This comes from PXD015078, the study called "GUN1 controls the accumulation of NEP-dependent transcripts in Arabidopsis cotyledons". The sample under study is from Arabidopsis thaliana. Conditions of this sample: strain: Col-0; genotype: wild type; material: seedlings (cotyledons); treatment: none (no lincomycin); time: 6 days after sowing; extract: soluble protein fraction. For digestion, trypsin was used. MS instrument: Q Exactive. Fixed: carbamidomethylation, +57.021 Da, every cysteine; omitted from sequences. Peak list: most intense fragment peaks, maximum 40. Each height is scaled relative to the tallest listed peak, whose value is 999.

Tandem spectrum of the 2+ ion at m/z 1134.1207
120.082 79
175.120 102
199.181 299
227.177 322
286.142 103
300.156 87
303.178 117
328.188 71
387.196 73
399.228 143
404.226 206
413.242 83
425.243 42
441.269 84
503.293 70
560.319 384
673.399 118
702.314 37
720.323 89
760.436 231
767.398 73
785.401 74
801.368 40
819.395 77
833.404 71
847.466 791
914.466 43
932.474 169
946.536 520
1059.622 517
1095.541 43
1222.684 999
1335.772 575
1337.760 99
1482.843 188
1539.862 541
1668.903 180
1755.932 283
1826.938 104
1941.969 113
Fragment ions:
175.120 y1
303.178 y3
404.226 y4
503.293 y5
560.319 y6
673.399 y7
760.436 y8
847.466 y9
946.536 y10
1059.622 y11
1222.684 y12
1335.772 y13
1482.843 y14
1539.862 y15
1668.903 y16
1755.932 y17
1941.969 y19
227.177 b2
441.269 b4
785.401 b8
932.474 b9
387.196 y4-NH3
767.398 b8-H2O
914.466 b9-H2O
199.181 a2
286.142 int. VDA
328.188 int. IVD
399.228 int. IVDA
120.082 imm(F)
Matches:
  LIVDASEGFIYLVSSIGVTGAR (almost certain)
PTMs: none
Molecular formula: C103H167N25O32
Calculated mass: 2266.2209 Da
Mass error: +2.6 ppm
Share of listed intensity explained: 91%
Bond coverage: 19 of 21
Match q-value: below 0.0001
From protein: Tryptophan synthase alpha chain, chloroplastic (TSA1, Q42529)
Position in protein: 211-232
Species: Arabidopsis thaliana
Observed mass: 2266.227 Da
Residues whose order the peaks leave open: G20-A21